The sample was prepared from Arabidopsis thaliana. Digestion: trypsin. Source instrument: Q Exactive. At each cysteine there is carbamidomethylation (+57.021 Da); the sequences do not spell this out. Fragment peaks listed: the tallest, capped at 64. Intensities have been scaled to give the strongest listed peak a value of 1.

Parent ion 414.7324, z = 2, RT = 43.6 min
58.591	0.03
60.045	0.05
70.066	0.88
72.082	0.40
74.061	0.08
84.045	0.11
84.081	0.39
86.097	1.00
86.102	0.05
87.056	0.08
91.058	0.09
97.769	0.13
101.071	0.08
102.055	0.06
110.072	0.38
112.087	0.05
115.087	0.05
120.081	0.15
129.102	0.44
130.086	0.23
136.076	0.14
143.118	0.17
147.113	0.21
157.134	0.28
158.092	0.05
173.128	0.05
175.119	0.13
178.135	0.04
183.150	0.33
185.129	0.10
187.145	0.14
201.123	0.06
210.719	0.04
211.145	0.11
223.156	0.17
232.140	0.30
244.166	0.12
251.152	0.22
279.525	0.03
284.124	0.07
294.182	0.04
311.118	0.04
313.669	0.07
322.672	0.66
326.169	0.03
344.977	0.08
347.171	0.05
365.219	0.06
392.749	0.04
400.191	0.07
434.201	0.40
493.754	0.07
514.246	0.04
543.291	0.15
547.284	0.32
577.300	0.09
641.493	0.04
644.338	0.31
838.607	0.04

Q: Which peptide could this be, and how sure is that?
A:
  LAPLSDGR - 99%

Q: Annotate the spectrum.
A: 175.119 is y1 | 232.140 is y2 | 347.171 is y3 | 434.201 is y4 | 547.284 is y5 | 644.338 is y6 | 322.672 is y6++ | 185.129 is b2 | 158.092 is y1-NH3 | 313.669 is y6-H2O++ | 157.134 is a2 | 173.128 is internal-LS-CO | 183.150 is internal-PL-CO | 201.123 is internal-LS | 211.145 is internal-PL | 60.045 is S immonium | 70.066 is P immonium | 86.097 is L/I immonium | 112.087 is R-NH3 immonium

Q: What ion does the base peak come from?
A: For m/z 86.097, the assignment is L/I immonium: the immonium ion of leucine or isoleucine.

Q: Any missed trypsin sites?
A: Missed cleavages: none.